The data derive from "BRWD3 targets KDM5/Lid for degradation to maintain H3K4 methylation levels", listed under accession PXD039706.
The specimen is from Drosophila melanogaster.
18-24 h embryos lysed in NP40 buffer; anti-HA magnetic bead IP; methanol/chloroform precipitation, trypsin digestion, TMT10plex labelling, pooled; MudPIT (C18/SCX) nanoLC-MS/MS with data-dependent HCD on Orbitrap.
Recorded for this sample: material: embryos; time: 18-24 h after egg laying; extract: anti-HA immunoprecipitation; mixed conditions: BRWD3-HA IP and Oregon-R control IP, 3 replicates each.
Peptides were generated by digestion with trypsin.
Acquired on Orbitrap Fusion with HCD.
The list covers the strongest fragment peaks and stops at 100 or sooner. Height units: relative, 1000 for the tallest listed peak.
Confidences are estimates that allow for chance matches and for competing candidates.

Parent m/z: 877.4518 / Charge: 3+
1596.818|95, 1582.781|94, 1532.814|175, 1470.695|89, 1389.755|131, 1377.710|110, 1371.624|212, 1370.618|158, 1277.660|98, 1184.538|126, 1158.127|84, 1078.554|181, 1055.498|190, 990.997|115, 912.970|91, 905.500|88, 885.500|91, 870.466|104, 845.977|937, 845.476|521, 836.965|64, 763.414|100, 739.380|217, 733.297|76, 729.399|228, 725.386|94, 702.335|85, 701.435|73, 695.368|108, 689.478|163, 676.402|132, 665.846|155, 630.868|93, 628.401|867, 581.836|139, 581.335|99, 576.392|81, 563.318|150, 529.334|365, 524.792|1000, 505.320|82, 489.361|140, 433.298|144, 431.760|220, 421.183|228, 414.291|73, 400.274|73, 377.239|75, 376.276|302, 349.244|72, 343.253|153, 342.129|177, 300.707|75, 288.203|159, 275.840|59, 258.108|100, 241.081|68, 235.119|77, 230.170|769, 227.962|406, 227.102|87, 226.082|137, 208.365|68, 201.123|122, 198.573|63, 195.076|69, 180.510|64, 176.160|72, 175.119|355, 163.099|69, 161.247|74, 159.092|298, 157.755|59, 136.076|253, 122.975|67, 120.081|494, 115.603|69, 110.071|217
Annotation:
- y1, 175.119
- y9, 1055.498
- y10, 1184.538
- y11, 1370.618
- y13, 1582.781
- b1, 343.253
- b2, 529.334
- b3, 628.401
- b5++, 431.760
- b7++, 524.792
- b8++, 581.335
- b9++, 630.868
- int(PHAD), 421.183
- Imm-H, 110.071
- Imm-Y, 136.076
- Imm-W, 159.092
- whole tag, 230.170
- b8++ iso1, 581.836
- y11 iso1, 1371.624
Putative peptide: (+229.16)-IWVPHADLVWESATLEESYR
Assignment confidence: 0.99
Other possibilities: nothing close
Matched intensity: 41%
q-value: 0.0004